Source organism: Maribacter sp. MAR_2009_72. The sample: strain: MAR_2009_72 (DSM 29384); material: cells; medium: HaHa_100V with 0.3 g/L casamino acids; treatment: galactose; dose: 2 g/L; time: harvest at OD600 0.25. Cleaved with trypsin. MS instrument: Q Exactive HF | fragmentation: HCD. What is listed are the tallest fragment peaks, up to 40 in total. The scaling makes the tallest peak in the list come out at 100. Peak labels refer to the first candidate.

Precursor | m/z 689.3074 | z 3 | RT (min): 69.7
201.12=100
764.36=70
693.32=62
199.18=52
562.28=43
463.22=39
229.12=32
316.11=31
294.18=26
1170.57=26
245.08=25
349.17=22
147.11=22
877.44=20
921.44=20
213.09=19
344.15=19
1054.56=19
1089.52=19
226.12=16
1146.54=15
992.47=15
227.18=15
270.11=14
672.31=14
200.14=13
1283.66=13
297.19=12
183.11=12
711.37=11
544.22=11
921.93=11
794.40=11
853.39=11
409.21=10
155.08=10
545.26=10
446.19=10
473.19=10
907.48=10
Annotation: 147.11 = y1 +K, 349.17 = y3 +SD, 463.22 = y4 +N, 562.28 = y5 +V, 693.32 = y6 +M, 764.36 = y7 +A, 877.44 = y8 +L, 992.47 = y9 +D, 1089.52 = y10 +P, 545.26 = y10(2+), 1146.54 = y11 +G, 229.12 = b2 +DL, 344.15 = b3 +D, 473.19 = b4 +E, 544.22 = b5 +A, 446.19 = y4-17, 201.12 = a2, 155.08 = internal GP, 213.09 = internal PD, 245.08 = internal DE, 270.11 = internal DGP, 316.11 = internal DEA
Putative peptide: DLDEAFNDGPDLAMVNSDK, confident
PTMs: none
Share of listed intensity explained: 67%
Measured neutral mass: 2064.900 Da